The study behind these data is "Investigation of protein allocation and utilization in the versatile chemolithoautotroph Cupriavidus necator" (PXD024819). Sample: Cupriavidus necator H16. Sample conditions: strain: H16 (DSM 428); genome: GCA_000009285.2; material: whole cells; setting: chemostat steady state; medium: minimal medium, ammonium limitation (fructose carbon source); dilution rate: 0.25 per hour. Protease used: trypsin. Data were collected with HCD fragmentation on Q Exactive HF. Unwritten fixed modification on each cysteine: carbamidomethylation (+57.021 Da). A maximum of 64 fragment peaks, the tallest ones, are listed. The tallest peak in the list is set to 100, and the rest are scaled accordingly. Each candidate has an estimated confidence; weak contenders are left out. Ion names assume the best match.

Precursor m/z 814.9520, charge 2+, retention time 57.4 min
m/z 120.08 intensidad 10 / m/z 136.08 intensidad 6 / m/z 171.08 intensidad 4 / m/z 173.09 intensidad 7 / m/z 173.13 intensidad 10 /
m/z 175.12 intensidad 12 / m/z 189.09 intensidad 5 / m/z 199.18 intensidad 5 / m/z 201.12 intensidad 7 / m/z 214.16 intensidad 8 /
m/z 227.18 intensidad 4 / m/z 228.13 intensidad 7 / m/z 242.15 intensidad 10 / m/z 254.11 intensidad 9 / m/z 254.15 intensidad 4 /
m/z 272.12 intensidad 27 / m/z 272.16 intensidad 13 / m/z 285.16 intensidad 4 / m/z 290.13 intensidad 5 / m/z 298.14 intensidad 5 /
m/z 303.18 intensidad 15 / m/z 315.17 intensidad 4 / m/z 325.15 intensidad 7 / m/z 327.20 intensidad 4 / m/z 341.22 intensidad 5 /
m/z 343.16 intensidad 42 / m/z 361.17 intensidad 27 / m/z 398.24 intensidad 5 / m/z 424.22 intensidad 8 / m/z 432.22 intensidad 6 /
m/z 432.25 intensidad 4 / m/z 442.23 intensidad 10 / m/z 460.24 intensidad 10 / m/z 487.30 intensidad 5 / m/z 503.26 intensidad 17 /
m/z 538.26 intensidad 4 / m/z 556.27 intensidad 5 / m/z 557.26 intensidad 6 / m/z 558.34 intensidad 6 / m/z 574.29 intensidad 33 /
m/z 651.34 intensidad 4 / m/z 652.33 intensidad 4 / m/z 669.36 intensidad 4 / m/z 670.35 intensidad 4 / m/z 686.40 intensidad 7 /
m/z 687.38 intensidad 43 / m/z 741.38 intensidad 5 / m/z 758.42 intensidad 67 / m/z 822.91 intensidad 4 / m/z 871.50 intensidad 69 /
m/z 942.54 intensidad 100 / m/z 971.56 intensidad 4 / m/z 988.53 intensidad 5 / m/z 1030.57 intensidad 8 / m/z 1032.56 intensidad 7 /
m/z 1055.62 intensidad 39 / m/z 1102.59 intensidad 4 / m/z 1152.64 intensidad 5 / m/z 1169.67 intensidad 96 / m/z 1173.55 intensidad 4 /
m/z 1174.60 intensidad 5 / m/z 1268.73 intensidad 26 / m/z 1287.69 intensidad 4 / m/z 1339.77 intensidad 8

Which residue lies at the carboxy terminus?
The residue is arginine (R).

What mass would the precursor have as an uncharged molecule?
1627.889 Da; that is (m/z − 1.00728) times 2.

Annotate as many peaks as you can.
942.54 b10; 1169.67 y12; 343.16 b4-18; 1055.62 b11; 361.17 b4; 272.12 b3-18; 1268.73 y13; 503.26 y5; 303.18 y3; 272.16 TAV internal; 175.12 y1; 442.23 b5-18; 460.24 b5; 1339.77 y14; 173.09 TA internal; 228.13 NL internal; 557.26 b6-17; 432.22 y4; 1152.64 y12-17; 741.38 b8-17; 290.13 b3; 189.09 b2; 556.27 b6-18; 398.24 AVNL internal; 171.08 b2-18; 669.36 b7-18; 285.16 AVN internal; 327.20 VNL internal; 432.25 a5; 254.15 TAV-18 internal

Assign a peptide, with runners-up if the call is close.
STTAVNLALALAAEGAR, probability 0.99

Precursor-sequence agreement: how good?
Calc. m/z 814.9519, error +0.1 ppm.

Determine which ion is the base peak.
The peak at m/z 942.54 is the ion b10, which here means the first 10 residues (STTAVNLALA), charge 1+.

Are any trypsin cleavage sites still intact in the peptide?
It has none.